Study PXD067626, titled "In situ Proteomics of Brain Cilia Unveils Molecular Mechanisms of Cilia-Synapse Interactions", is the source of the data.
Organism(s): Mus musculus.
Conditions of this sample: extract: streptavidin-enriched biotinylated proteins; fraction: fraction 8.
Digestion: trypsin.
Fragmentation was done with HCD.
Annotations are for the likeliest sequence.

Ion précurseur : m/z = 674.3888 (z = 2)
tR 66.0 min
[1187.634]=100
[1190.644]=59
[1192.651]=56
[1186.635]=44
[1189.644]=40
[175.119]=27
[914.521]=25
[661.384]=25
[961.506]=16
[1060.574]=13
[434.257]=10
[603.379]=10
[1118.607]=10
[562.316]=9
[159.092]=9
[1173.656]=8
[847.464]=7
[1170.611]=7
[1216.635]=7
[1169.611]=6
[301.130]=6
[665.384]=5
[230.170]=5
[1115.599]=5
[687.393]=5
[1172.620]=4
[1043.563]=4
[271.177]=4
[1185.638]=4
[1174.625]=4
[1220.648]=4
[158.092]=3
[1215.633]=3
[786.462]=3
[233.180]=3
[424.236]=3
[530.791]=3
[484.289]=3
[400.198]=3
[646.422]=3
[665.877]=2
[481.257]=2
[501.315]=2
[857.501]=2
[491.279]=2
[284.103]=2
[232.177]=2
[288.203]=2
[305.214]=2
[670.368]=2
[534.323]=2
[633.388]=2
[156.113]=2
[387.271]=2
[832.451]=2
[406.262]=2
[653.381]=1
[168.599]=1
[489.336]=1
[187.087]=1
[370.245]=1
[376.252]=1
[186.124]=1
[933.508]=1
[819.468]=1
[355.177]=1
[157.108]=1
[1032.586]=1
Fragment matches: y1 +R = 175.12, y2 +L = 288.20, y3 +V = 387.27, y4 +N = 501.32, y5 +W = 687.39, y6 +V = 786.46, y7 +A = 857.50, y8 +G = 914.52, b1 +(+304.21)-E = 434.26, b2 +G = 491.28, b3 +A = 562.32, b4 +V = 661.38, b5 +W = 847.46, b6 +N = 961.51, b7 +V = 1060.57, b8 +L = 1173.66, y1-H2O = 157.11, y1-NH3 = 158.09, y2-NH3 = 271.18, y3-NH3 = 370.25, y4-NH3 = 484.29, y5-NH3 = 670.37, a1 = 406.26, a3 = 534.32, a4 = 633.39, a5 = 819.47, a6 = 933.51, a7 = 1032.59, prec-H2O++ = 665.38, prec-NH3++ = 665.88, internal VWN = 400.20, immonium W = 159.09, cleaved tag = 305.21
Match: (+304.21)-EGAVWNVLR (prob. 99%)
Modified residues: a TMTpro tag on the N-terminus | Precursor error: -0.1 ppm | Share of listed intensity explained: 33% | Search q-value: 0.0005 | Source protein: Necdin (Ndn, P25233) | Protein positions: 211-219 | Precursor neutral mass: 1346.763 Da